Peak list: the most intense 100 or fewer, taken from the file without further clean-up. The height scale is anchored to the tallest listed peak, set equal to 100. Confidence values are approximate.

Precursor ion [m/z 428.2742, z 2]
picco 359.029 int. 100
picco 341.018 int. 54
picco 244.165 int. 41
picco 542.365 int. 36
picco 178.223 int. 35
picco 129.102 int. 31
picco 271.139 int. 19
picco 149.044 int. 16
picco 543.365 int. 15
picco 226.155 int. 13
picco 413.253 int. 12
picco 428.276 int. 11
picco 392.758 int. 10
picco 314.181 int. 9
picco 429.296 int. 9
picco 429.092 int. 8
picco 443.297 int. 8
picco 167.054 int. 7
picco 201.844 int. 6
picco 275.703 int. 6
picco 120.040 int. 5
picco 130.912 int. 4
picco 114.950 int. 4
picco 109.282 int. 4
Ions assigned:
244.165: y2
443.297: y4
542.365: y5
392.758: y6++
314.181: b2
413.253: b3
129.102: y1-H2O
226.155: y2-H2O
428.276: precursor++
543.365: y5 isotope
Shortlist:
- AK(gg)VAKPK: confident, 99%
Chemical formula: C38H70N12O10 | Calculated mass: 854.5338 Da | Intensity explained: 40% | Backbone bonds with an ion: 4 of 6 | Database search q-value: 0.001 | Source protein: Histone H1.2 (H1-2, P16403) | Measured neutral mass: 854.534 Da | Stretches of unproven order: A4-K5, P6-K7

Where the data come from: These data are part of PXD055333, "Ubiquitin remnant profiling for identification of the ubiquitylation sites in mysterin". Species: Homo sapiens. The sample: strain: HEK293T; material: cells; genotype: mysterin RZ finger mutant (H4509A) overexpression; extract: K-ε-GG ubiquitin remnant peptide enrichment. The proteins were cleaved with trypsin. The measurements used Orbitrap Fusion Lumos as the mass spectrometer and HCD for fragmentation.